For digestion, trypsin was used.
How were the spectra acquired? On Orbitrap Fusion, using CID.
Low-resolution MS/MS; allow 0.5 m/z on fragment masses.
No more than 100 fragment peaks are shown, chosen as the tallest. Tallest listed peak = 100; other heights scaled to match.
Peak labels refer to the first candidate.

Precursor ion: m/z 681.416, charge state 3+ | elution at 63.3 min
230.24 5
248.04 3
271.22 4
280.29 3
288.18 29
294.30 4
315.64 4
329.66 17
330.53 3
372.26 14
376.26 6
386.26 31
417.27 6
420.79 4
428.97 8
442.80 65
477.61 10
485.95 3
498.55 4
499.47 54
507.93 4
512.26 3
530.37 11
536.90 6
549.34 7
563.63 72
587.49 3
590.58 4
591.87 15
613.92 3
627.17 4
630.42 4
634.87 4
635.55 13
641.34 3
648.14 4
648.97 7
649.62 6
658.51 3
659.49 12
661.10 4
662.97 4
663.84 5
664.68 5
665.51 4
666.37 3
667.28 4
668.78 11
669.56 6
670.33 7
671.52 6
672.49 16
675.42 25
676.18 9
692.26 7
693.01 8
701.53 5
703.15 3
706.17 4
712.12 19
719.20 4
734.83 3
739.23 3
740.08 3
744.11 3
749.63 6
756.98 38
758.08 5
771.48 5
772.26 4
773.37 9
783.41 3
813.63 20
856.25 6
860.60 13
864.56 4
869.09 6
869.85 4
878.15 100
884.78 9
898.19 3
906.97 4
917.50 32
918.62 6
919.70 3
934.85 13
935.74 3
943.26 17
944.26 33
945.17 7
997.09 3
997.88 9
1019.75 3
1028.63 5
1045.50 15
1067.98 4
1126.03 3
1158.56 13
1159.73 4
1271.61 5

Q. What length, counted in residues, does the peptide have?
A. A total of 14 residues.

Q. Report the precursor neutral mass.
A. Evaluating 3 × (m/z − 1.00728) gives 2041.226 Da.

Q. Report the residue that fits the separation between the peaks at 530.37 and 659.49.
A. With a residue mass of 129.04, glutamate (E) matches the gap of 129.12.

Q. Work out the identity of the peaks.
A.
m/z 878.15: b12 2+
m/z 563.63: b6 2+
m/z 442.80: b4 2+
m/z 499.47: b5 2+
m/z 756.98: b10 2+
m/z 917.50: y8
m/z 386.26: b3 2+
m/z 288.18: y2
m/z 675.42: precursor-H2O 3+
m/z 813.63: b11 2+
m/z 329.66: b2 2+
m/z 1045.50: y9
m/z 591.87: b7 2+
m/z 635.55: b8 2+
m/z 934.85: b13 2+
m/z 1158.56: y10
m/z 860.60: y7
m/z 659.49: y5
m/z 530.37: y4
m/z 884.78: b4
m/z 997.88: b5
m/z 773.37: y6
m/z 918.62: y8 M+1
m/z 417.27: y3
m/z 771.48: b3
m/z 1271.61: y11
m/z 1159.73: y10 M+1
m/z 587.49: b1
m/z 658.51: b2

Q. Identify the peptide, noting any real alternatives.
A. (tmt)-K(tmt)ALLLQGSNEIEIR
Assignment confidence: 0.99

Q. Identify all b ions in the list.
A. b1, b2, b3, b4, b5, b6, b7, b8, b10, b11, b12 and b13.

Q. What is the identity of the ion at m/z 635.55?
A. The ion b8 2+ gives the peak at m/z 635.55; it corresponds to the first 8 residues (KALLLQGS), charge 2+.

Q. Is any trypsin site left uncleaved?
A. The sequence shows 1: after K1.